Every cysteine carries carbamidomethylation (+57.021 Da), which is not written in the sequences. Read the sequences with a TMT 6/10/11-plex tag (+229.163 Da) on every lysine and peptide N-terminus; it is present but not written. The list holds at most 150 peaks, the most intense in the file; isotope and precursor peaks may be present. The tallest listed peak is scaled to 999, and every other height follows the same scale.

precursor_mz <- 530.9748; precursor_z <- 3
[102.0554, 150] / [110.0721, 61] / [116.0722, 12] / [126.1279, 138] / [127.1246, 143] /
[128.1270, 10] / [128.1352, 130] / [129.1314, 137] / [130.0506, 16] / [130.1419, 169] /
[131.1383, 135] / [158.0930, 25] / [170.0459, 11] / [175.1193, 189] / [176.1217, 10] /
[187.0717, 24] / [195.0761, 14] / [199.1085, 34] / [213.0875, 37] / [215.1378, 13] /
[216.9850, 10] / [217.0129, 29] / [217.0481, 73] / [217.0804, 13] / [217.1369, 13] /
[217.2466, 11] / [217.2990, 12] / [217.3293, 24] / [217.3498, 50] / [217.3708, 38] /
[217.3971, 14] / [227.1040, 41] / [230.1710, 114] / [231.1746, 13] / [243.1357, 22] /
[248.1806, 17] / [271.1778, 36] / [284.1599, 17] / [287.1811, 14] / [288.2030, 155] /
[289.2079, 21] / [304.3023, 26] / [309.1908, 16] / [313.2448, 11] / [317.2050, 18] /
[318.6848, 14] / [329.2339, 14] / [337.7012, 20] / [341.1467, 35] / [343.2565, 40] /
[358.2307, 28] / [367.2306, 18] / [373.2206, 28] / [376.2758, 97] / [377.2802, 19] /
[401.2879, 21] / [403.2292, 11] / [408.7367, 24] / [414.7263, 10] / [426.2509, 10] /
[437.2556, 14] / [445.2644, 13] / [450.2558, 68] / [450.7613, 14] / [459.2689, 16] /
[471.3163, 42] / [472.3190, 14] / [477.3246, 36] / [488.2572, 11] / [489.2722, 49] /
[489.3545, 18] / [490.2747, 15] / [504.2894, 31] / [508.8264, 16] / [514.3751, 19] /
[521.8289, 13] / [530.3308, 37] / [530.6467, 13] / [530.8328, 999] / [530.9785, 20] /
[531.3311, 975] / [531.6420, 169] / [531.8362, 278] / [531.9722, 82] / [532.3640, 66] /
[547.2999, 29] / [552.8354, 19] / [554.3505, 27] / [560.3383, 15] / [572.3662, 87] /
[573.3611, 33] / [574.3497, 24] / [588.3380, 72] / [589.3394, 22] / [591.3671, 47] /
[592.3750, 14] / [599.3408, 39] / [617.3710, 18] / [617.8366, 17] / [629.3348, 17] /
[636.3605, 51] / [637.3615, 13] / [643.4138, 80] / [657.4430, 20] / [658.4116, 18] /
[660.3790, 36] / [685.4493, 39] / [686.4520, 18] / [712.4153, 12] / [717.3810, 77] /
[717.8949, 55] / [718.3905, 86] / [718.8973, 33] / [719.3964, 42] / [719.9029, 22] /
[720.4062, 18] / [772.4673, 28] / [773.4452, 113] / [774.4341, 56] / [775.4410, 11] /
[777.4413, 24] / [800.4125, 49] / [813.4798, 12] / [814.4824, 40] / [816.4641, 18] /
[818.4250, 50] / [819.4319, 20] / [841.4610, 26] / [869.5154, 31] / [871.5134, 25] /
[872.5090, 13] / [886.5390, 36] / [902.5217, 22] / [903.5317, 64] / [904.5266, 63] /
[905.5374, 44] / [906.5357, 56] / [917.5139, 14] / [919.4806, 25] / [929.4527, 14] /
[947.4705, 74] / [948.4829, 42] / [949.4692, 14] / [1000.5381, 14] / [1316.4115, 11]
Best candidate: LQTLEGENTK
Match confidence: confident, 99%
Modified residues: only the fixed ones
Formula: C63[13C]8H121N15[15N]2O23
Monoisotopic mass: 1589.9030 Da
Explained intensity: 23%
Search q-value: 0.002
From protein: FYVE and coiled-coil domain-containing protein 1 (Fyco1, D3Z9D2)
Position in protein: 397-406
Species: Rattus norvegicus
Measured neutral mass: 1589.903 Da
Order taken from the database: none
Peak annotations: 102.0554 is imm E | 126.1279 is tag reporter | 127.1246 is tag reporter | 128.1270 is tag reporter | 128.1352 is tag reporter | 129.1314 is tag reporter | 130.1419 is tag reporter | 131.1383 is tag reporter | 230.1710 is tag ion | 231.1746 is tag ion isotope | 287.1811 is y3-H2O++ | 343.2565 is b1 | 376.2758 is y1 | 377.2802 is y1 isotope | 471.3163 is b2 | 472.3190 is b2 isotope | 477.3246 is y2 | 530.9785 is parent+++ | 554.3505 is b3-H2O | 572.3662 is b3 | 573.3611 is y3-H2O | 574.3497 is y3-NH3 | 591.3671 is y3 | 592.3750 is y3 isotope | 685.4493 is b4 | 686.4520 is b4 isotope | 777.4413 is y5 | 814.4824 is b5 | 871.5134 is b6 | 872.5090 is b6 isotope | 1000.5381 is b7

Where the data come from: The sample comes from Rattus norvegicus. Digested with trypsin. Recorded with HCD fragmentation (instrument: Q Exactive HF).